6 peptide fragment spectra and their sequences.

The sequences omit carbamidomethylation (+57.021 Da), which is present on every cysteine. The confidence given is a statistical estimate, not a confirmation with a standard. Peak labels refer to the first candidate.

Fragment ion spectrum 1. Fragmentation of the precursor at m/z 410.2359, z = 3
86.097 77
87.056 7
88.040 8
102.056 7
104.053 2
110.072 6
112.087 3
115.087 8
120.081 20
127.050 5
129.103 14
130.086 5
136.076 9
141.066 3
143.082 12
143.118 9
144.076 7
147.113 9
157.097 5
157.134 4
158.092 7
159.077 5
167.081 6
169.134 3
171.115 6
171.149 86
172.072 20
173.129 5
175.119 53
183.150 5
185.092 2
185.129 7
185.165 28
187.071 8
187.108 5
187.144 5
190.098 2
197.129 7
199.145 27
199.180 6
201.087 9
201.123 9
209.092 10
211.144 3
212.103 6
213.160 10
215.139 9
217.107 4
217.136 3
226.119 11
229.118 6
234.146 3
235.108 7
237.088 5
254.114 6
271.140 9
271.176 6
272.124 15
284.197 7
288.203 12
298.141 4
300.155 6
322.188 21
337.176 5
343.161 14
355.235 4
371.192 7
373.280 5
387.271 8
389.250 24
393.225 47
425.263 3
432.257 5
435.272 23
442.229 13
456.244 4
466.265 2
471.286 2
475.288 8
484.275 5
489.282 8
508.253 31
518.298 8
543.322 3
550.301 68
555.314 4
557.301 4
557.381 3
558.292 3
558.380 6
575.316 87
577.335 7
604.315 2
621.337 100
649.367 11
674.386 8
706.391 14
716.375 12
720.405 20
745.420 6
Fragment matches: {"imm L/I": 86.097, "imm E": 102.056, "imm R-NH3": 112.087, "y1-NH3": 158.092, "y1": 175.119, "a2": 185.165, "b2": 213.160, "internal AAE-H2O": 254.114, "y2-NH3": 271.176, "internal AAE": 272.124, "b3": 284.197, "y2": 288.203, "internal EAV": 300.155, "internal AAEA": 343.161, "b4": 355.235, "internal AEAV": 371.192, "y3": 389.250, "b5-H2O": 466.265, "b5": 484.275, "y4": 518.298, "b6": 555.314, "y5-H2O": 557.301, "y5-NH3": 558.292, "y5": 575.316, "y6": 674.386, "y7": 745.420}
Best hit: VIAAEAVGETLR (prob. 99%)
Modifications: none
Residues whose order the peaks leave open: V1-I2

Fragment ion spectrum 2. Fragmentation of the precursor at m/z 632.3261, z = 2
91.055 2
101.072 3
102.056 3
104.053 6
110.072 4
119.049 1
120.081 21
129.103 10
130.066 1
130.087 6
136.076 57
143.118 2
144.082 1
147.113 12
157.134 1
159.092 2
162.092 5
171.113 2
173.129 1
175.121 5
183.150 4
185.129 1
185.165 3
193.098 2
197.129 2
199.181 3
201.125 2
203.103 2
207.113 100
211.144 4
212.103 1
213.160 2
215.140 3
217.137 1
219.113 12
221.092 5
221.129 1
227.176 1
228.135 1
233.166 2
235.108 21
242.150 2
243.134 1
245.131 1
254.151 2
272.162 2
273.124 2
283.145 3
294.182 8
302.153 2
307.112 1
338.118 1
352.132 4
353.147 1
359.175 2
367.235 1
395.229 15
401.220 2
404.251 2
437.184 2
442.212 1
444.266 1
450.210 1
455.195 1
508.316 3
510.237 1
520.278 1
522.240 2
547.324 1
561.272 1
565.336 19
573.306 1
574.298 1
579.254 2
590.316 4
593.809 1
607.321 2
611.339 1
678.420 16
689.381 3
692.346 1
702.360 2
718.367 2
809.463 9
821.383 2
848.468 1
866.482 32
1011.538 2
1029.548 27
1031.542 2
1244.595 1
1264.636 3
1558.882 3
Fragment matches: {"imm M": 104.053, "imm F": 120.081, "y1-H2O": 129.103, "y1-NH3": 130.087, "imm Y": 136.076, "internal LG-CO": 143.118, "y1": 147.113, "internal LG": 171.113, "internal YG-CO": 193.098, "internal LT-H2O": 197.129, "a2": 207.113, "internal LT": 215.140, "internal ML-CO": 217.137, "internal YG": 221.092, "b2": 235.108, "internal ML": 245.131, "internal GLT-H2O": 254.151, "internal GLT": 272.162, "y2": 294.182, "internal GML": 302.153, "internal YGM": 352.132, "internal GMLG": 359.175, "y3": 395.229, "b4-H2O": 437.184, "b4": 455.195, "y4": 508.316, "y5-H2O": 547.324, "y5": 565.336, "y6": 678.420, "y7": 809.463, "y8-H2O": 848.468, "y8": 866.482, "y9-H2O": 1011.538, "y9": 1029.548}
Best hit: SFYGMLGLTFK (prob. 99%)
Modifications: none
Residues whose order the peaks leave open: S1-F2

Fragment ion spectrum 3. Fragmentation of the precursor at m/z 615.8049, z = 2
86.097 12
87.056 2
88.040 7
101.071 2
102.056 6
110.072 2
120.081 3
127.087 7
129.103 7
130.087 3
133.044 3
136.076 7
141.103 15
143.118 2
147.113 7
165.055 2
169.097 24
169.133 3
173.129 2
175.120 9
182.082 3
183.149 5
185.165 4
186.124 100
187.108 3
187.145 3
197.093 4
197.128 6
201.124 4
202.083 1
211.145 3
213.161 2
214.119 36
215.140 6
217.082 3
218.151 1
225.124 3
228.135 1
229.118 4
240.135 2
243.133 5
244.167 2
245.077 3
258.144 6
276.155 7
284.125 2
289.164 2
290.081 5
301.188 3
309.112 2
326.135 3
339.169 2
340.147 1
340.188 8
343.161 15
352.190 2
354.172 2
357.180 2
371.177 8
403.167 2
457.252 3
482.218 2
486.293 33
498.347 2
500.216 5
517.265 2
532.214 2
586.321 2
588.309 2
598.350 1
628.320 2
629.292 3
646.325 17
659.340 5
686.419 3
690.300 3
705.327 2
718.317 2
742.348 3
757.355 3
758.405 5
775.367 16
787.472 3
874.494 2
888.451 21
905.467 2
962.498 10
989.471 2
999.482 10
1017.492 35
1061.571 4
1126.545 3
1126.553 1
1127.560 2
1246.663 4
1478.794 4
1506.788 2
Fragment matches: {"imm L/I": 86.097, "a1": 87.056, "imm E": 102.056, "y1-H2O": 129.103, "y1-NH3": 130.087, "imm C(cam)": 133.044, "y1": 147.113, "internal PI-CO": 183.149, "a2": 186.124, "b2-NH3": 197.093, "internal VE-CO": 201.124, "internal PI": 211.145, "b2": 214.119, "internal EL-CO": 215.140, "internal EL-H2O": 225.124, "internal VE": 229.118, "internal EL": 243.133, "y2-H2O": 258.144, "y2": 276.155, "internal EC": 290.081, "b3-NH3": 326.135, "internal PIE": 340.188, "b3": 343.161, "internal CPI": 371.177, "internal LEC": 403.167, "y4": 486.293, "internal LECP": 500.216, "y5-H2O": 628.320, "y5-NH3": 629.292, "y5": 646.325, "y6-H2O": 757.355, "y6": 775.367, "y7": 888.451, "y8-H2O": 999.482, "y8": 1017.492}
Best hit: NVELECPIEK (prob. 99%)
Modifications: only the fixed ones
Residues whose order the peaks leave open: N1-V2, P7-I8

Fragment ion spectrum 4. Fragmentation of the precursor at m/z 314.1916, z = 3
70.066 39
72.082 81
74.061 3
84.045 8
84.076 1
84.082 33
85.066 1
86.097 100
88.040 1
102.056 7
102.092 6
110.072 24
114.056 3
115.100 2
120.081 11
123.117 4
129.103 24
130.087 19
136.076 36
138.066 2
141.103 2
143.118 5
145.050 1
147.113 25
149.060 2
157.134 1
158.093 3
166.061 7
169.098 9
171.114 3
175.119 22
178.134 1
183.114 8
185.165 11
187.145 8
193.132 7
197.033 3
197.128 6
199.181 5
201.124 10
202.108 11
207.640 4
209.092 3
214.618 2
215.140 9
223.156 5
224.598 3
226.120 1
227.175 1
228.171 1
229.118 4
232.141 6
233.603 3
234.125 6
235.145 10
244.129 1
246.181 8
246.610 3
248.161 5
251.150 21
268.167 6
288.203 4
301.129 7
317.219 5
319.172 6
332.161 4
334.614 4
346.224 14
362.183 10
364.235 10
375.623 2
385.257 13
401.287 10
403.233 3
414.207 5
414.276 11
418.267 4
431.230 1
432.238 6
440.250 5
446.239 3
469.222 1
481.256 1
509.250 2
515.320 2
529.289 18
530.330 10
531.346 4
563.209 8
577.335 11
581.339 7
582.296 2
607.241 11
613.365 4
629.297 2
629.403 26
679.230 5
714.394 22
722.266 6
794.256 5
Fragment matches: {"imm P": 70.066, "imm V": 72.082, "y1^2": 74.061, "imm K-NH3": 84.082, "imm L/I": 86.097, "imm H": 110.072, "y1-H2O": 129.103, "y1-NH3": 130.087, "imm Y": 136.076, "internal PA-CO": 141.103, "internal AV-CO": 143.118, "y1": 147.113, "internal PA": 169.098, "internal AV": 171.114, "a2": 199.181, "y4^2": 207.640, "internal LH-CO": 223.156, "b2": 227.175, "y2-H2O": 228.171, "y2": 246.181, "internal LH": 251.150, "internal PAV": 268.167, "internal HY": 301.129, "y3": 317.219, "internal YPA": 332.161, "b3-H2O": 346.224, "b3": 364.235, "y4": 414.276, "internal YPAV": 431.230, "internal HYPA": 469.222, "y5": 577.335, "y6": 714.394}
Best hit: LLHYPAVK (prob. 99%)
Modifications: none
Residues whose order the peaks leave open: none

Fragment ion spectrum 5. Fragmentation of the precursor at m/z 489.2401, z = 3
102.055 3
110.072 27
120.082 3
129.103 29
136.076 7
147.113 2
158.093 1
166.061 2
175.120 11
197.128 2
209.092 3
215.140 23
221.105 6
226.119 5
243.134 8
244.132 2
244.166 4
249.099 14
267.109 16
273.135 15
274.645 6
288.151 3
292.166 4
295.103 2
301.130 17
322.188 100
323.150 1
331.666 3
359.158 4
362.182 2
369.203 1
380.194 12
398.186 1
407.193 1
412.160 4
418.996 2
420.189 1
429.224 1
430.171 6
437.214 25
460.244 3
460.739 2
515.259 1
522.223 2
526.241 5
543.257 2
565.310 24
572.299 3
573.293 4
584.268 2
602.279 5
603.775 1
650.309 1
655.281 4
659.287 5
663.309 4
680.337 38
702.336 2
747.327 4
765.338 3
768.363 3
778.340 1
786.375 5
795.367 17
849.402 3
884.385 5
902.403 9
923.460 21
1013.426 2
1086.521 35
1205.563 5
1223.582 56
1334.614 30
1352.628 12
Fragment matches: {"imm E": 102.055, "imm H": 110.072, "imm F": 120.082, "imm Y": 136.076, "y1-NH3": 158.093, "y1": 175.120, "a2": 215.140, "b2": 243.134, "internal KD": 244.132, "internal EH-H2O": 249.099, "internal EH": 267.109, "internal HY-CO": 273.135, "y4-NH3^2": 274.645, "internal YK": 292.166, "internal HY": 301.130, "y2": 322.188, "y5-H2O^2": 331.666, "internal KDD": 359.158, "b3-H2O": 362.182, "b3": 380.194, "y6^2": 398.186, "internal YKD": 407.193, "internal EHY-H2O": 412.160, "y3-NH3": 420.189, "internal HYK": 429.224, "internal EHY": 430.171, "y3": 437.214, "b8^2": 515.259, "internal YKDD": 522.223, "b4": 543.257, "y4": 565.310, "y5-NH3": 663.309, "y5": 680.337, "b6-H2O": 768.363, "y6-NH3": 778.340, "b6": 786.375, "y6": 795.367, "b7-NH3": 884.385, "y7": 923.460, "y8": 1086.521, "y9-H2O": 1205.563, "y9": 1223.582, "y10-H2O": 1334.614, "y10": 1352.628}
Best hit: IEHYKDDKDFR (prob. 99%)
Modifications: none
Residues whose order the peaks leave open: none

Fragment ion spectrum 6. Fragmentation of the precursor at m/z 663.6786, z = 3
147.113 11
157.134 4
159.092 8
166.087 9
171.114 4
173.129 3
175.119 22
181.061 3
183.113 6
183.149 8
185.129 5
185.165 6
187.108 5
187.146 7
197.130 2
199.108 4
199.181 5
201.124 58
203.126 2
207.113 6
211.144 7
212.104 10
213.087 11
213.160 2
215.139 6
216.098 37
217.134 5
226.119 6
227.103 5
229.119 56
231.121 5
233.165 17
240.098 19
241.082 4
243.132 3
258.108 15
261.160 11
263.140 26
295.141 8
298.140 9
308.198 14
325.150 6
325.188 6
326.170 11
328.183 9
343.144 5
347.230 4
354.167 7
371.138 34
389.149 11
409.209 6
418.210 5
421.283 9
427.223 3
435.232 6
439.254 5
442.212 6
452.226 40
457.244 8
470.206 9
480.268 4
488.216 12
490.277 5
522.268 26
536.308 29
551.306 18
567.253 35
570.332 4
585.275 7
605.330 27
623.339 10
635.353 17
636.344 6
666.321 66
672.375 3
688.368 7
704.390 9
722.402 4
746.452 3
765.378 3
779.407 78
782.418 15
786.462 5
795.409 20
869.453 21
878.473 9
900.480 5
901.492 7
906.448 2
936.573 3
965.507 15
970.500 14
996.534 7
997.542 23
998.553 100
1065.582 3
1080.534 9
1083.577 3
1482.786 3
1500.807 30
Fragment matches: {"y1": 175.119, "a2": 233.165, "b2": 261.160, "y3-NH3": 418.210, "y3": 435.232, "y4": 522.268, "y5": 635.353, "y6": 782.418, "y7": 869.453, "b9": 906.448, "y8": 970.500, "y9-H2O": 1065.582, "y9": 1083.577}
Best hit: LFADSSTIALTSFISPYR (prob. 90%)
Modifications: none
Residues whose order the peaks leave open: L1-F2, A3-A9, P16-Y17
Further peaks fit a co-eluting peptide: EQMVPPLLDSVLVDYNR (3+, m/z 663.34): b2 258.108, b3 389.149, y3 452.226, b4 488.216, y4 567.253, b5 585.275, y5 666.321, y6 779.407, b7 795.409, y7 878.473, y8 965.507, y9 1080.534, y13 1500.807

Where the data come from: In terms of species, the sample is from Sordaria macrospora. The sample was digested using trypsin. MS instrument: Q Exactive HF. Fragment peaks have been charge-reduced to 1+ wherever their charge could be determined.